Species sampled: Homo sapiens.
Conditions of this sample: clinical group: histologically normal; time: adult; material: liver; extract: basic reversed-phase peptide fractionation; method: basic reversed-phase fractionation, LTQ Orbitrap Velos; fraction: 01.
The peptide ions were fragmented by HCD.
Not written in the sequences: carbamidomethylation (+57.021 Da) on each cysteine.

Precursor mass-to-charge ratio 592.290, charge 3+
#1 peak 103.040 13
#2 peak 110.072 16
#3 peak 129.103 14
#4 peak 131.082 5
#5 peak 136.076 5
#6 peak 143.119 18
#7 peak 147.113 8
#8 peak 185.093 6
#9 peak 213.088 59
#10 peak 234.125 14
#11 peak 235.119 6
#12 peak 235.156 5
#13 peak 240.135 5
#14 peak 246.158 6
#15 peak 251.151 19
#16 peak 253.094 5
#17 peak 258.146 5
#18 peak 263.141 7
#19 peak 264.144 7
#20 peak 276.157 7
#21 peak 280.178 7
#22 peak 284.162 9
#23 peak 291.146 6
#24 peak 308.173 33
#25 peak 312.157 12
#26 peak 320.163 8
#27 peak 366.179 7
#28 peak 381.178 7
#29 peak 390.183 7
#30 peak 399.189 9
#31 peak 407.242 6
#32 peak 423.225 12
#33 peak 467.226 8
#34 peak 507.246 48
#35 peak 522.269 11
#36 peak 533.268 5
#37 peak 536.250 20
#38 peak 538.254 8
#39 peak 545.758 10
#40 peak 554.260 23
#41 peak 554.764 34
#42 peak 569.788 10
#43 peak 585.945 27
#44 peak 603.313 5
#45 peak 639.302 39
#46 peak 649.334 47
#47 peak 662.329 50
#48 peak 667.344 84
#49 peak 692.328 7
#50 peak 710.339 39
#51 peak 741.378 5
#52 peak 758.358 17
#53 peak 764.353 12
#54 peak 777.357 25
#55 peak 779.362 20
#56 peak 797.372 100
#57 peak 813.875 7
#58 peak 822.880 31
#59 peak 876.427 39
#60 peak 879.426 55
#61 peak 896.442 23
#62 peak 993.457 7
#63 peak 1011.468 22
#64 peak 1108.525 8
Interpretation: LHDTSLPDVSATDFEK
Match probability: 99%
Mods: none; Theoretical neutral mass: 1773.8421 Da; Backbone bonds with an ion: 14 of 15; From protein: Ketohexokinase (KHK, P50053); Protein's organism: Homo sapiens; Residues whose order the peaks leave open: L1-H2
Annotated peaks: y1 = 147.113, y2 = 276.157, y3 = 423.225, y4 = 538.254, y5 = 639.302, y6 = 710.339, y7 = 797.372, y7^2 = 399.189, y8 = 896.442, y9 = 1011.468, y10 = 1108.525, y10^2 = 554.764, b2 = 251.151, b3 = 366.179, b4 = 467.226, b5 = 554.260, b6 = 667.344, b8 = 879.426, b10^2 = 533.268, y1-H2O = 129.103, y2-H2O = 258.146, y6-H2O = 692.328, y7-H2O = 779.362, y7-H2O^2 = 390.183, y9-H2O = 993.457, y10-H2O^2 = 545.758, y15-NH3^2 = 822.880, b5-H2O = 536.250, b6-H2O = 649.334, int(PD-CO) = 185.093, int(PD) = 213.088, int(HD) = 253.094, int(PDV) = 312.157, imm H = 110.072